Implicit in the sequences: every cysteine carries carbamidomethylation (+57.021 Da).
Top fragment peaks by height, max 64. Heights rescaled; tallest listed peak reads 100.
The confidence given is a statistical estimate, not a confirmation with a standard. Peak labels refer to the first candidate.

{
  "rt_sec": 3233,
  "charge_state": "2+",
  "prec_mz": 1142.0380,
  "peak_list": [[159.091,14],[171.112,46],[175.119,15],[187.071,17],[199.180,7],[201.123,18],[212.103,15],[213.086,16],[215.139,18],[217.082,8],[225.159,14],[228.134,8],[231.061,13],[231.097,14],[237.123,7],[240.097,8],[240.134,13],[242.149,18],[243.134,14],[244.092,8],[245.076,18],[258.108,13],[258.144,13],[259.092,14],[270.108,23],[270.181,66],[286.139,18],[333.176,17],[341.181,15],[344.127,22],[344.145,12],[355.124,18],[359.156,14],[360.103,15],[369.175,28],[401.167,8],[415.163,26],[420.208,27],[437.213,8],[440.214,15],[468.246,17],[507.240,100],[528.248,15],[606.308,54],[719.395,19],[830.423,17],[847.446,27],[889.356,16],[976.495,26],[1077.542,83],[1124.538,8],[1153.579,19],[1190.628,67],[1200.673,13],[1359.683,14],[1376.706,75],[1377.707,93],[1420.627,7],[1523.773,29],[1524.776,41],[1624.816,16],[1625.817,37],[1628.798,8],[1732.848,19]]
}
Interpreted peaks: {"y5+": 507.240, "y12+ M+1": 1377.707, "y10+": 1077.542, "y12+": 1376.706, "y11+": 1190.628, "y6+": 606.308, "b2+": 171.112, "y13+ M+1": 1524.776, "y13+": 1523.773, "y4+": 420.208, "y8+": 847.446, "y9+": 976.495, "y7+": 719.395, "b3+": 286.139, "int LT": 215.139, "int DE": 245.076, "int QI": 242.149, "y3+": 333.176, "y8-NH3+": 830.423, "int GE": 187.071, "y14+": 1624.816, "b8-H2O+": 889.356, "int ET-H2O": 213.086, "int DDE": 360.103, "int ET": 231.097, "y12-NH3+": 1359.683, "imm(W)": 159.091, "int TEQ": 359.156, "int EE": 259.092, "int EQ": 258.108, "int DD": 231.061, "a3+": 258.144, "int LDD": 344.145, "int DE-CO": 217.082, "b4+": 401.167, "int EQ-H2O": 240.097}
Matches: {"GLDDEETFWLTEQIVSSGEK": "99%"}
PTMs: none
Chemical formula: C100H151N23O38
Calculated mass: 2282.0590 Da
Precursor error: +1.1 ppm
Share of listed intensity explained: 68%
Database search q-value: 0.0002
Taxon: Coprothermobacter proteolyticus
Precursor neutral mass: 2282.061 Da

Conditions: Sample details: organism: SEM1b microbial consortium (Ruminiclostridium thermocellum, Coprothermobacter proteolyticus, Methanothermobacter thermautotrophicus and others); material: cells from culture; medium: spruce cellulose medium; time: 13 h. Proteins were subjected to digestion with trypsin. Measured on Q Exactive (HCD).